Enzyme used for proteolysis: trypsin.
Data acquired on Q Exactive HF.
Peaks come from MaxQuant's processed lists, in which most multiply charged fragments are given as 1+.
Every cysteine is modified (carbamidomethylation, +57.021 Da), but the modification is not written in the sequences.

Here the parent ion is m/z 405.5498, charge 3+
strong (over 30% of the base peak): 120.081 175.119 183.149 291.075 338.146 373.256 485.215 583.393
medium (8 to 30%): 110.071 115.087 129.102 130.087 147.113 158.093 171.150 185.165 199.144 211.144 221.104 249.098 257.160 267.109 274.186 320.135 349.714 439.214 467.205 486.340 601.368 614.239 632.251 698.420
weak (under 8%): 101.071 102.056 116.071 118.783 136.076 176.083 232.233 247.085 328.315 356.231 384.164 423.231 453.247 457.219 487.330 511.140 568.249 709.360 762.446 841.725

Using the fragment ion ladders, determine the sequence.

A neutral mass of 1213.628 Da follows from the precursor at m/z 405.5498 with charge 3+.

y series, read from the C-terminus, starting from water plus a proton (19.018):
y1 175.119: +156.101 = R
y2 274.186: +99.067 = V
y3 373.256: +99.070 = V
y4 486.340: +113.084 = L/I
y5 583.393: +97.053 = P
Remaining mass between the last y ion and MH+: 631.24 = an unread stretch

b-ion series, N-terminus onward, starting at 1.007 (a proton):
b2 267.109: +266.102 = a gap that fits E + H (order open)
b3 338.146: +71.037 = A
b4 485.215: +147.069 = F
b5 632.251: +147.036 = M(+15.99)

From these steps alone: [266.102]AFM(+15.99)PLVVR. Leu and Ile weigh the same, so both are written L.

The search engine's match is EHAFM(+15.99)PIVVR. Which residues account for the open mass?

The gap of 266.102 is EH, calculated 266.102.
The peptide's calculated mass is 1213.628 Da.

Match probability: 99%
Ions assigned:
102.056: a_1
110.071: Imm-H
120.081: Imm-F
158.093: y_1-NH3
171.150: internal VV-CO
175.119: y_1
183.149: internal PI-CO
199.144: internal VV
211.144: internal PI
249.098: b_2-H2O
257.160: y_2-NH3
267.109: b_2
274.186: y_2
320.135: b_3-H2O
338.146: b_3
356.231: y_3-NH3
373.256: y_3
457.219: a_4
467.205: b_4-H2O
485.215: b_4
486.340: y_4
568.249: b_5-CH4SO
583.393: y_5
614.239: b_5-H2O
632.251: b_5